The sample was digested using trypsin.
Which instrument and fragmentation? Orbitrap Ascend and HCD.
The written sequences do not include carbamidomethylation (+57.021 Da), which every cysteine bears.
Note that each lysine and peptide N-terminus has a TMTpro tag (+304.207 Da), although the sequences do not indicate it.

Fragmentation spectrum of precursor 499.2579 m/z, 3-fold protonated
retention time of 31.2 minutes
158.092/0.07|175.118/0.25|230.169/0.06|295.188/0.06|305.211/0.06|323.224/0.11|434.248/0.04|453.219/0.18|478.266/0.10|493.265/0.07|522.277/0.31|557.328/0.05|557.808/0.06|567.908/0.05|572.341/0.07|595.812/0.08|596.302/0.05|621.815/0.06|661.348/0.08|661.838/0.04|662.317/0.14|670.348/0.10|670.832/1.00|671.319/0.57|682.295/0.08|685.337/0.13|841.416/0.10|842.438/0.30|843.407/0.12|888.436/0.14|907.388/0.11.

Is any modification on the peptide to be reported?
None to report.

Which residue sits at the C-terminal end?
Arginine, R.

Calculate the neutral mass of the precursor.
Take the m/z, subtract 1.00728, multiply what remains by 3, and you get 1494.752 Da.

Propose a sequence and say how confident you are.
QRPQGGDFMR, firm

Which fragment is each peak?
175.118 is y1+, 453.219 is y3+, 682.295 is y6+, 295.188 is b2++, 522.277 is b7++, 595.812 is b8++, 158.092 is y1-NH3+, 572.341 is b2-NH3+, 305.211 is whole tag

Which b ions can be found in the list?
b2, b7 and b8.